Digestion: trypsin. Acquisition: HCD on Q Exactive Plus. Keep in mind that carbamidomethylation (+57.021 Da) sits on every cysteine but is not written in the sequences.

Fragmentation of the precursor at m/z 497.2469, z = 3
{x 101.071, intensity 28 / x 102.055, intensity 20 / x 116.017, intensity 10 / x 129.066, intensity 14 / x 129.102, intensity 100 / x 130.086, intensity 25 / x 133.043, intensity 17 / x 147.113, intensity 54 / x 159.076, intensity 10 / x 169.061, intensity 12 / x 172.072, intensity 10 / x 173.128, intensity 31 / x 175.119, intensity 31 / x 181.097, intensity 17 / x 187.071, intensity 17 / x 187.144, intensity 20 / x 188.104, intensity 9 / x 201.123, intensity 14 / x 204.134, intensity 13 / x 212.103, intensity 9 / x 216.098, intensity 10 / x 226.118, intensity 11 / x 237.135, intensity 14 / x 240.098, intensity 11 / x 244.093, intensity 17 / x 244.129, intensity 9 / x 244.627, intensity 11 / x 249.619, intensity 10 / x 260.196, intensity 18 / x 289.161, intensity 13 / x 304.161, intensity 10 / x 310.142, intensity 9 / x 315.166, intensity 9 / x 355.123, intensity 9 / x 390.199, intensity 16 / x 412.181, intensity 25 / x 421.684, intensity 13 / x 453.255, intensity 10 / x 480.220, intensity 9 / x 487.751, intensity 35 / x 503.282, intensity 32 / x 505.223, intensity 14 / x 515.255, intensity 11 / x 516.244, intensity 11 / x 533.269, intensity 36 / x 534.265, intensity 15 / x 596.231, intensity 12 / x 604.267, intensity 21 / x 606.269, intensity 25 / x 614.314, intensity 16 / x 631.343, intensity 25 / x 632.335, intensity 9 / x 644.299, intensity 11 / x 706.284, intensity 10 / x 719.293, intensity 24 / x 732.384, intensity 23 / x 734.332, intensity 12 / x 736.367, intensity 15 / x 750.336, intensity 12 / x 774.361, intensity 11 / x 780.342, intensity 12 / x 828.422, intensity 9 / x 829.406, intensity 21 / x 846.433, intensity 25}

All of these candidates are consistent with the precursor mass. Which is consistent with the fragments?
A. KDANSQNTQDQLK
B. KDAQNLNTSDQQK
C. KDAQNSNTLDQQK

A, KDANSQNTQDQLK.

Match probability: 99%
Identified fragments: 147.113 = y(1) +K, 260.196 = y(2) +L, 503.282 = y(4) +DQ, 631.343 = y(5) +Q, 732.384 = y(6) +T, 846.433 = y(7) +N, 487.751 = y(8) 2+ +Q, 244.129 = b(2) +KD, 315.166 = b(3) +A, 516.244 = b(5) +NS, 644.299 = b(6) +Q, 129.102 = y(1)-H2O, 130.086 = y(1)-NH3, 614.314 = y(5)-NH3, 828.422 = y(7)-H2O, 829.406 = y(7)-NH3, 226.118 = b(2)-H2O, 412.181 = b(4)-NH3, 249.619 = b(5)-H2O 2+, 421.684 = b(8)-NH3 2+, 101.071 = imm. Q